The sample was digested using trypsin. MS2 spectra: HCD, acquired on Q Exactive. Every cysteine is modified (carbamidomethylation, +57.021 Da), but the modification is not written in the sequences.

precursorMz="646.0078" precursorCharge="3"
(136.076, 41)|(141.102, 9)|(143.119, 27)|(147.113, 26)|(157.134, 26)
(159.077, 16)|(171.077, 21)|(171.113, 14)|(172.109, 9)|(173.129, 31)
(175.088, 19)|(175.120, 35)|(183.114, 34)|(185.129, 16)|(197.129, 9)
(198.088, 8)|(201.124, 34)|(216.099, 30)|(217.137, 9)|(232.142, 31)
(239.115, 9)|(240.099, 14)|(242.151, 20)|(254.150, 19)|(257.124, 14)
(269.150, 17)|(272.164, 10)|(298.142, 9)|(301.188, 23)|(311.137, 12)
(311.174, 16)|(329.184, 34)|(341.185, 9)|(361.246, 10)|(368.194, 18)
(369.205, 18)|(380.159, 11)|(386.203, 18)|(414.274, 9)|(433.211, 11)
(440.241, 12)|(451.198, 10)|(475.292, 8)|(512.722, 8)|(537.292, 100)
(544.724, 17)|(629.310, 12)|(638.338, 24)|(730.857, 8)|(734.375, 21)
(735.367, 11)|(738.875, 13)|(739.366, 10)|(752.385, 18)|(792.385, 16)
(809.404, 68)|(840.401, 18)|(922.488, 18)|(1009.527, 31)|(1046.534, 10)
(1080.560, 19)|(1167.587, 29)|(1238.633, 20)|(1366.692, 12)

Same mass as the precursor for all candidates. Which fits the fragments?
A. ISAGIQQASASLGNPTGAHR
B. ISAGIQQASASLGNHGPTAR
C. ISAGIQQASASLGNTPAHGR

It's C: ISAGIQQASASLGNTPAHGR. b and y ion matches: 14 for A, 13 for B and 18 for C.

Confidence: very strong
Marked peaks:
| m/z | ion |
|---|---|
| 143.119 | internal GI-CO |
| 159.077 | internal SA |
| 171.113 | internal GI |
| 173.129 | a2 |
| 175.120 | y1 |
| 183.114 | b2-H2O |
| 198.088 | internal NT-H2O |
| 201.124 | b2 |
| 216.099 | internal NT |
| 232.142 | y2 |
| 242.151 | internal IQ |
| 254.150 | b3-H2O |
| 257.124 | internal QQ |
| 269.150 | y5²⁺ |
| 272.164 | b3 |
| 301.188 | a4 |
| 311.174 | b4-H2O |
| 329.184 | b4 |
| 369.205 | y3 |
| 386.203 | internal LGNT |
| 440.241 | y4 |
| 537.292 | y5 |
| 638.338 | y6 |
| 734.375 | y7-H2O |
| 738.875 | y15-H2O²⁺ |
| 739.366 | y15-NH3²⁺ |
| 752.385 | y7 |
| 792.385 | y8-NH3 |
| 809.404 | y8 |
| 922.488 | y9 |
| 1009.527 | y10 |
| 1080.560 | y11 |
| 1167.587 | y12 |
| 1238.633 | y13 |
| 1366.692 | y14 |